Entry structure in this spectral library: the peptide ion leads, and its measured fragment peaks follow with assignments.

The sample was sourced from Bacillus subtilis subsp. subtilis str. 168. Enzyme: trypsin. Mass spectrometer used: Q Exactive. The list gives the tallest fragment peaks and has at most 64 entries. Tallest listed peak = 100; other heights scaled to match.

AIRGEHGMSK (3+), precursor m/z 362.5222
m/z 129.103, RelativeIntensity 100, label y1-18;
m/z 110.072, RelativeIntensity 86, label imm H;
m/z 721.374, RelativeIntensity 84, label b7;
m/z 636.358, RelativeIntensity 84, label a6;
m/z 130.087, RelativeIntensity 51, label y1-17;
m/z 147.113, RelativeIntensity 48, label y1;
m/z 234.145, RelativeIntensity 36, label y2;
m/z 527.295, RelativeIntensity 33, label b5;
m/z 664.353, RelativeIntensity 31, label b6;
m/z 275.207, RelativeIntensity 28;
m/z 157.134, RelativeIntensity 27, label a2;
m/z 422.207, RelativeIntensity 24, label y4;
m/z 239.114, RelativeIntensity 21;
m/z 693.381, RelativeIntensity 18, label a7;
m/z 499.299, RelativeIntensity 17, label a5;
m/z 216.135, RelativeIntensity 15, label y2-18;
m/z 199.181, RelativeIntensity 13;
m/z 173.129, RelativeIntensity 12;
m/z 620.325, RelativeIntensity 11;
m/z 210.321, RelativeIntensity 11;
m/z 195.088, RelativeIntensity 9, label internal HG;
m/z 136.087, RelativeIntensity 8;
m/z 210.296, RelativeIntensity 7;
m/z 189.070, RelativeIntensity 7, label internal GM;
m/z 199.109, RelativeIntensity 7;
m/z 187.144, RelativeIntensity 7;
m/z 104.054, RelativeIntensity 7, label imm M;
m/z 161.075, RelativeIntensity 7, label internal GM-28;
m/z 379.197, RelativeIntensity 6;
m/z 276.102, RelativeIntensity 6, label internal GMS;
m/z 470.227, RelativeIntensity 6, label b9(2+);
m/z 309.676, RelativeIntensity 6;
m/z 523.237, RelativeIntensity 6;
m/z 473.283, RelativeIntensity 6;
m/z 113.071, RelativeIntensity 6;
m/z 739.379, RelativeIntensity 6;
m/z 483.183, RelativeIntensity 6;
m/z 584.230, RelativeIntensity 6;
m/z 244.129, RelativeIntensity 5;
m/z 429.719, RelativeIntensity 5;
m/z 697.325, RelativeIntensity 5;
m/z 365.185, RelativeIntensity 5, label y3;
m/z 507.761, RelativeIntensity 4, label y9(2+);
m/z 390.238, RelativeIntensity 4;
m/z 260.618, RelativeIntensity 4;
m/z 164.082, RelativeIntensity 4;
m/z 461.216, RelativeIntensity 3;
m/z 566.213, RelativeIntensity 3;
m/z 323.674, RelativeIntensity 3, label b6-18(2+);
m/z 257.199, RelativeIntensity 3;
m/z 101.108, RelativeIntensity 3, label imm K;
m/z 426.713, RelativeIntensity 3, label b8(2+);
m/z 280.136, RelativeIntensity 3, label y5(2+);
m/z 420.713, RelativeIntensity 3;
m/z 221.103, RelativeIntensity 3;
m/z 219.081, RelativeIntensity 3, label internal MS;
m/z 167.094, RelativeIntensity 3, label internal HG-28;
m/z 304.834, RelativeIntensity 3;
m/z 611.278, RelativeIntensity 3;
m/z 198.124, RelativeIntensity 2;
m/z 341.227, RelativeIntensity 2, label b3
Conf.: 99%

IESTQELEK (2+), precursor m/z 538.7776
m/z 215.139, RelativeIntensity 100, label a2;
m/z 834.420, RelativeIntensity 65, label y7;
m/z 211.700, RelativeIntensity 54;
m/z 136.076, RelativeIntensity 46;
m/z 243.134, RelativeIntensity 30, label b2;
m/z 147.113, RelativeIntensity 30, label y1;
m/z 129.102, RelativeIntensity 25, label y1-18;
m/z 963.456, RelativeIntensity 20, label y8;
m/z 230.114, RelativeIntensity 13, label internal TQ;
m/z 301.057, RelativeIntensity 13;
m/z 446.187, RelativeIntensity 11, label internal ESTQ;
m/z 518.284, RelativeIntensity 11, label y4;
m/z 101.071, RelativeIntensity 10, label imm Q;
m/z 389.238, RelativeIntensity 9, label y3;
m/z 408.608, RelativeIntensity 9;
m/z 723.472, RelativeIntensity 9;
m/z 130.086, RelativeIntensity 8, label y1-17;
m/z 149.465, RelativeIntensity 8;
m/z 175.951, RelativeIntensity 8;
m/z 461.567, RelativeIntensity 7;
m/z 175.120, RelativeIntensity 7;
m/z 111.055, RelativeIntensity 7;
m/z 113.394, RelativeIntensity 7
Conf.: 99%

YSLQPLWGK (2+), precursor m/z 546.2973
m/z 136.076, RelativeIntensity 100, label imm Y;
m/z 600.352, RelativeIntensity 61, label y5;
m/z 120.081, RelativeIntensity 45;
m/z 223.108, RelativeIntensity 30, label a2;
m/z 129.102, RelativeIntensity 27, label y1-18;
m/z 334.141, RelativeIntensity 24;
m/z 244.166, RelativeIntensity 23;
m/z 390.214, RelativeIntensity 22, label y3;
m/z 201.124, RelativeIntensity 22, label internal SL;
m/z 251.103, RelativeIntensity 20, label b2;
m/z 147.113, RelativeIntensity 18, label y1;
m/z 110.072, RelativeIntensity 15;
m/z 204.134, RelativeIntensity 14, label y2;
m/z 159.092, RelativeIntensity 14, label imm W;
m/z 711.385, RelativeIntensity 13, label y6-17;
m/z 211.528, RelativeIntensity 13;
m/z 175.119, RelativeIntensity 13;
m/z 211.144, RelativeIntensity 12, label internal PL;
m/z 173.128, RelativeIntensity 12, label internal SL-28;
m/z 185.165, RelativeIntensity 11;
m/z 242.150, RelativeIntensity 11, label internal LQ;
m/z 233.092, RelativeIntensity 10, label b2-18;
m/z 178.086, RelativeIntensity 10;
m/z 346.176, RelativeIntensity 9, label b3-18;
m/z 130.086, RelativeIntensity 9, label y1-17;
m/z 328.182, RelativeIntensity 7;
m/z 928.520, RelativeIntensity 7, label y8;
m/z 131.118, RelativeIntensity 7;
m/z 171.113, RelativeIntensity 7;
m/z 322.186, RelativeIntensity 7;
m/z 102.055, RelativeIntensity 6;
m/z 213.160, RelativeIntensity 6;
m/z 101.071, RelativeIntensity 6, label imm Q;
m/z 183.149, RelativeIntensity 6, label internal PL-28;
m/z 197.128, RelativeIntensity 6;
m/z 119.049, RelativeIntensity 6;
m/z 219.114, RelativeIntensity 5;
m/z 263.103, RelativeIntensity 5;
m/z 516.289, RelativeIntensity 5;
m/z 183.112, RelativeIntensity 5, label internal SL-18;
m/z 138.091, RelativeIntensity 5;
m/z 397.220, RelativeIntensity 5;
m/z 841.492, RelativeIntensity 4, label y7;
m/z 143.118, RelativeIntensity 4;
m/z 503.296, RelativeIntensity 4, label y4;
m/z 229.119, RelativeIntensity 4;
m/z 136.088, RelativeIntensity 4;
m/z 104.053, RelativeIntensity 3;
m/z 103.055, RelativeIntensity 3;
m/z 710.397, RelativeIntensity 3;
m/z 677.322, RelativeIntensity 3;
m/z 226.155, RelativeIntensity 3;
m/z 233.164, RelativeIntensity 3;
m/z 381.211, RelativeIntensity 3;
m/z 191.118, RelativeIntensity 3;
m/z 215.139, RelativeIntensity 2;
m/z 612.259, RelativeIntensity 2;
m/z 141.101, RelativeIntensity 2;
m/z 376.188, RelativeIntensity 2;
m/z 268.164, RelativeIntensity 2;
m/z 728.406, RelativeIntensity 2, label y6;
m/z 130.051, RelativeIntensity 2;
m/z 355.704, RelativeIntensity 2;
m/z 267.115, RelativeIntensity 2
Conf.: 99%

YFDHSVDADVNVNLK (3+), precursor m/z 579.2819
m/z 136.076, RelativeIntensity 100, label imm Y;
m/z 585.326, RelativeIntensity 71;
m/z 714.368, RelativeIntensity 67;
m/z 129.102, RelativeIntensity 48, label y1-18;
m/z 813.430, RelativeIntensity 40;
m/z 587.351, RelativeIntensity 39, label y5;
m/z 229.118, RelativeIntensity 34;
m/z 357.213, RelativeIntensity 28, label y3-17;
m/z 358.160, RelativeIntensity 26;
m/z 214.118, RelativeIntensity 23;
m/z 185.164, RelativeIntensity 23;
m/z 110.071, RelativeIntensity 22, label imm H;
m/z 486.254, RelativeIntensity 21;
m/z 143.118, RelativeIntensity 21;
m/z 1050.415, RelativeIntensity 21, label b9;
m/z 197.128, RelativeIntensity 20;
m/z 201.123, RelativeIntensity 20;
m/z 213.159, RelativeIntensity 20;
m/z 927.512, RelativeIntensity 19;
m/z 457.226, RelativeIntensity 19;
m/z 615.297, RelativeIntensity 19;
m/z 240.135, RelativeIntensity 18;
m/z 696.356, RelativeIntensity 17;
m/z 102.055, RelativeIntensity 16;
m/z 120.081, RelativeIntensity 16, label imm F;
m/z 258.144, RelativeIntensity 16;
m/z 211.916, RelativeIntensity 16;
m/z 473.307, RelativeIntensity 15, label y4;
m/z 159.076, RelativeIntensity 15;
m/z 374.238, RelativeIntensity 14, label y3;
m/z 328.161, RelativeIntensity 14, label internal NVN;
m/z 357.070, RelativeIntensity 14;
m/z 147.112, RelativeIntensity 14, label y1;
m/z 283.143, RelativeIntensity 14, label a2;
m/z 597.289, RelativeIntensity 12;
m/z 225.098, RelativeIntensity 12;
m/z 785.407, RelativeIntensity 11;
m/z 187.108, RelativeIntensity 11;
m/z 192.069, RelativeIntensity 10;
m/z 204.141, RelativeIntensity 10;
m/z 200.140, RelativeIntensity 10;
m/z 456.279, RelativeIntensity 9, label y4-17;
m/z 698.410, RelativeIntensity 9;
m/z 650.260, RelativeIntensity 9, label b5;
m/z 260.197, RelativeIntensity 9, label y2;
m/z 130.086, RelativeIntensity 8, label y1-17;
m/z 828.436, RelativeIntensity 8;
m/z 186.124, RelativeIntensity 8;
m/z 557.334, RelativeIntensity 8;
m/z 224.042, RelativeIntensity 8;
m/z 864.339, RelativeIntensity 7;
m/z 340.150, RelativeIntensity 7;
m/z 827.457, RelativeIntensity 7;
m/z 183.148, RelativeIntensity 7;
m/z 187.072, RelativeIntensity 6;
m/z 272.124, RelativeIntensity 6;
m/z 884.459, RelativeIntensity 6;
m/z 570.328, RelativeIntensity 6, label y5-17;
m/z 171.112, RelativeIntensity 6;
m/z 157.132, RelativeIntensity 5;
m/z 795.430, RelativeIntensity 5;
m/z 468.243, RelativeIntensity 5;
m/z 1180.460, RelativeIntensity 5;
m/z 567.315, RelativeIntensity 5
Conf.: 99%

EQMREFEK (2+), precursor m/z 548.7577
m/z 129.102, RelativeIntensity 100, label y1-18;
m/z 147.113, RelativeIntensity 83, label y1;
m/z 130.087, RelativeIntensity 81, label y1-17;
m/z 950.407, RelativeIntensity 56, label b7;
m/z 1078.498, RelativeIntensity 45;
m/z 120.081, RelativeIntensity 40, label imm F;
m/z 102.055, RelativeIntensity 37, label a1;
m/z 839.409, RelativeIntensity 29, label y6;
m/z 932.393, RelativeIntensity 28, label b7-18;
m/z 258.146, RelativeIntensity 28, label y2-18;
m/z 129.066, RelativeIntensity 27;
m/z 821.364, RelativeIntensity 25, label b6;
m/z 176.074, RelativeIntensity 24;
m/z 240.099, RelativeIntensity 21, label b2-18;
m/z 803.348, RelativeIntensity 18, label b6-18;
m/z 656.285, RelativeIntensity 18, label b5-18;
m/z 922.414, RelativeIntensity 18, label a7;
m/z 276.156, RelativeIntensity 16, label y2;
m/z 147.077, RelativeIntensity 16;
m/z 674.291, RelativeIntensity 14, label b5;
m/z 212.267, RelativeIntensity 13;
m/z 793.367, RelativeIntensity 12, label a6;
m/z 175.120, RelativeIntensity 12;
m/z 258.111, RelativeIntensity 11, label b2;
m/z 423.225, RelativeIntensity 11, label y3;
m/z 110.072, RelativeIntensity 11;
m/z 484.238, RelativeIntensity 9, label y7(2+);
m/z 527.239, RelativeIntensity 9, label b4-18;
m/z 240.134, RelativeIntensity 7;
m/z 775.355, RelativeIntensity 7;
m/z 128.071, RelativeIntensity 7;
m/z 288.205, RelativeIntensity 7;
m/z 968.423, RelativeIntensity 6;
m/z 967.449, RelativeIntensity 6;
m/z 904.398, RelativeIntensity 6;
m/z 531.255, RelativeIntensity 6;
m/z 212.103, RelativeIntensity 6;
m/z 241.082, RelativeIntensity 5, label b2-17;
m/z 223.072, RelativeIntensity 5;
m/z 646.305, RelativeIntensity 5;
m/z 271.123, RelativeIntensity 5;
m/z 261.158, RelativeIntensity 4;
m/z 475.725, RelativeIntensity 4, label y7-17(2+);
m/z 693.302, RelativeIntensity 3;
m/z 371.140, RelativeIntensity 3, label b3-18;
m/z 639.254, RelativeIntensity 3;
m/z 271.177, RelativeIntensity 3;
m/z 829.367, RelativeIntensity 3;
m/z 104.054, RelativeIntensity 3, label imm M;
m/z 226.118, RelativeIntensity 3;
m/z 231.114, RelativeIntensity 3;
m/z 665.327, RelativeIntensity 3;
m/z 708.366, RelativeIntensity 3, label y5;
m/z 545.244, RelativeIntensity 3, label b4;
m/z 905.390, RelativeIntensity 3;
m/z 628.279, RelativeIntensity 3;
m/z 346.043, RelativeIntensity 2;
m/z 764.370, RelativeIntensity 2;
m/z 230.117, RelativeIntensity 2, label a2;
m/z 192.503, RelativeIntensity 2;
m/z 304.882, RelativeIntensity 2;
m/z 115.087, RelativeIntensity 2;
m/z 311.175, RelativeIntensity 2
Conf.: 99%